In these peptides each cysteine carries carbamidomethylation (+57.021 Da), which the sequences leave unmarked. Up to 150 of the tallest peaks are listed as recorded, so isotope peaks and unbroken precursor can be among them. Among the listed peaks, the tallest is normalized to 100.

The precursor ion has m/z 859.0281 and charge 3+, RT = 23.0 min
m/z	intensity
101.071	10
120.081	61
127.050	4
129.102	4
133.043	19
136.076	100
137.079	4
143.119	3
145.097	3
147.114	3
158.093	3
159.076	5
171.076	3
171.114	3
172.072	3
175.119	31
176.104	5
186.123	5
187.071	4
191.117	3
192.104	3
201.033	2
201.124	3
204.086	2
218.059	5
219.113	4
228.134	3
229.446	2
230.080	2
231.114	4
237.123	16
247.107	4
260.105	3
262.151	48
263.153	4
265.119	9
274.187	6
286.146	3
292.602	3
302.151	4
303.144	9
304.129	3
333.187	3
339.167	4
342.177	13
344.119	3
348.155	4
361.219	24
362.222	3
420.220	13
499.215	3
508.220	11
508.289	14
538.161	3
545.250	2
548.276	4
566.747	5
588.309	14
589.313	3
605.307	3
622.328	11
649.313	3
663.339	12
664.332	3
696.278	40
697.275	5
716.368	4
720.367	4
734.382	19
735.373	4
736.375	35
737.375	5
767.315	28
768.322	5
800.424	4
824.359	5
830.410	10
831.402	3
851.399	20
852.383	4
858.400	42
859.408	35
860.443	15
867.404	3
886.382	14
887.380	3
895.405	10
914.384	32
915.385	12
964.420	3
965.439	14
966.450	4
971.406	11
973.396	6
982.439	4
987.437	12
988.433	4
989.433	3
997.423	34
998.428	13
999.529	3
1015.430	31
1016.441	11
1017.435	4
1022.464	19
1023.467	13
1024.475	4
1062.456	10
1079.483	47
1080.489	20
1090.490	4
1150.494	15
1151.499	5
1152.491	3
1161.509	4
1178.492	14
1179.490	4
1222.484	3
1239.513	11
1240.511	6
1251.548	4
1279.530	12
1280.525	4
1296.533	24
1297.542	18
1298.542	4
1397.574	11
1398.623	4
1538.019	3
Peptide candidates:
1. YRTCDAFTYTGCGGNDNNFVSR	99%
Modified residues: only the fixed ones
Error: -1.1 ppm
Intensity explained: 71%
Residues whose order the peaks leave open: Y1-D5
Fragment annotation: 120.08 imm. F | 133.04 imm. C(cam) | 136.08 imm. Y | 137.08 imm. Y 13C | 158.09 y1-NH3+ | 159.08 int. TG | 172.07 int. GN | 175.12 y1+ | 187.07 int. DA | 191.12 int. AF-CO | 218.06 int. GC | 219.11 int. AF | 237.12 int. TY-CO | 247.11 int. TY-H2O | 262.15 y2+ | 263.15 y2+ 13C | 265.12 int. TY | 303.14 b2-NH3+ | 344.12 int. NDN | 361.22 y3+ | 362.22 y3+ 13C | 499.22 b8-H2O++ | 508.22 b8++ | 508.29 y4+ | 605.31 y5-NH3+ | 622.33 y5+ | 696.28 b5+ | 736.38 y6+ | 737.38 y6+ 13C | 767.32 b6+ | 768.32 b6+ 13C | 851.40 y7+ | 886.38 a7+ | 887.38 a7+ 13C | 914.38 b7+ | 915.39 b7+ 13C | 965.44 y8+ | 966.45 y8+ 13C | 987.44 a8+ | 988.43 a8+ 13C | 989.43 a8+ 13C2 | 997.42 b8-H2O+ | 998.43 b8-H2O+ 13C | 1015.43 b8+ | 1016.44 b8+ 13C | 1022.46 y9+ | 1023.47 y9+ 13C | 1024.48 y9+ 13C2 | 1062.46 y10-NH3+ | 1079.48 y10+ | 1080.49 y10+ 13C | 1150.49 a9+ | 1151.50 a9+ 13C | 1178.49 b9+ | 1179.49 b9+ 13C | 1222.48 y11-NH3+ | 1239.51 y11+ | 1240.51 y11+ 13C | 1251.55 a10+ | 1279.53 b10+ | 1280.53 b10+ 13C | 1296.53 y12+ | 1297.54 y12+ 13C | 1298.54 y12+ 13C2 | 1397.57 y13+

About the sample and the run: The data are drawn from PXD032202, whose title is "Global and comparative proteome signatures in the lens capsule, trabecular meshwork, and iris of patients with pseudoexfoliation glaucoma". Sampled organism(s): Homo sapiens. Sample details: clinical group: pseudoexfoliation glaucoma. Digestion was done with trypsin. Acquired on Q Exactive with HCD.